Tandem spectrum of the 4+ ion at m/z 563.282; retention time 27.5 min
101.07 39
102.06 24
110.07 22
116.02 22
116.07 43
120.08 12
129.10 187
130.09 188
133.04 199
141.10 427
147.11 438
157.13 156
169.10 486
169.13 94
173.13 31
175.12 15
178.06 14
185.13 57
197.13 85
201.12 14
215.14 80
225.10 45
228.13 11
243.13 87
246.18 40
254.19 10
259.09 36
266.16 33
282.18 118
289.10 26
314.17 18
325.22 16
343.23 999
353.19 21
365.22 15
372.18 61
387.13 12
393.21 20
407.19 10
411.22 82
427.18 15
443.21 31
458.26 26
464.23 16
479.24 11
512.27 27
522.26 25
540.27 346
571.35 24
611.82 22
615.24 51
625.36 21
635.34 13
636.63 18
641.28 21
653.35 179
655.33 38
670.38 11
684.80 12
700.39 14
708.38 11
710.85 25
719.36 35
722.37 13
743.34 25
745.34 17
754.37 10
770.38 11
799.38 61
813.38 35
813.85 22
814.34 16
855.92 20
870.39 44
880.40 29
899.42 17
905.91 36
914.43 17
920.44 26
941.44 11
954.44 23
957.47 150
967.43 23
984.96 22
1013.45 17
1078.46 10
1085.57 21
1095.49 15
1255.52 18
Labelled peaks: 147.11 -> y1 +K, 246.18 -> y2 +V, 343.23 -> y3 +P, 458.26 -> y4 +D, 571.35 -> y5 +I, 700.39 -> y6 +E, 957.47 -> y8 +PC[+57.0215], 479.24 -> y8++, 1085.57 -> y9 +K, 611.82 -> y10++ +H, 655.33 -> y11++ +S, 719.36 -> y12++ +Q, 799.38 -> y13++ +C[+57.0215], 855.92 -> y14++ +I, 920.44 -> y15++ +E, 984.96 -> y16++ +E, 169.10 -> b2 +PA, 282.18 -> b3 +I, 411.22 -> b4 +E, 540.27 -> b5 +E, 653.35 -> b6 +I, 813.38 -> b7 +C[+57.0215], 941.44 -> b8 +Q, 464.23 -> b12+++, 954.44 -> b16++, 636.63 -> b16+++, 129.10 -> y1-H2O, 130.09 -> y1-NH3, 325.22 -> y3-H2O, 710.85 -> y12-NH3++, 393.21 -> b4-H2O, 522.26 -> b5-H2O, 635.34 -> b6-H2O, 141.10 -> a2, 254.19 -> a3, 512.27 -> a5, 625.36 -> a6, 157.13 -> internal AI-CO, 169.13 -> internal PV-CO, 185.13 -> internal AI, 197.13 -> internal PV, 215.14 -> internal IE-CO, 225.10 -> internal SH, 243.13 -> internal IE, 259.09 -> internal EE, 266.16 -> internal HK, 289.10 -> internal C[+57.0215]Q, 314.17 -> internal AIE, 353.19 -> internal SHK, 372.18 -> internal IEE, 387.13 -> internal PC[+57.0215]E, 443.21 -> internal AIEE, 615.24 -> internal PC[+57.0215]EID, 101.07 -> imm(Q), 102.06 -> imm(E), 110.07 -> imm(H), 133.04 -> imm(C(cam))
Best hit: PAIEEIC[+57.0215]QSHKPC[+57.0215]EIDPVK (0.99)
Modified residues: carbamidomethylation on C7 and carbamidomethylation on C13
Molecular formula: C96H156N26O32S2
Calculated mass: 2249.0820 Da
Backbone bonds with an ion: 17 of 18
From protein: Ras GTPase-activating protein 3 (RASA3, Q14644)
Position in protein: 398-416

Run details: Biological source: Homo sapiens. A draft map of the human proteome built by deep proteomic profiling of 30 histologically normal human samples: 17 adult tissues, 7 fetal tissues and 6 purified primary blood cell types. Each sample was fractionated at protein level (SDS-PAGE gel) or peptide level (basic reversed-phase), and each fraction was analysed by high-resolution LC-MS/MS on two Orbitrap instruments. Sample conditions: clinical group: histologically normal; time: adult; material: platelets; extract: basic reversed-phase peptide fractionation; method: basic reversed-phase fractionation, LTQ Orbitrap Velos; fraction: 16. Enzyme used for proteolysis: trypsin. Fragmentation mode: HCD.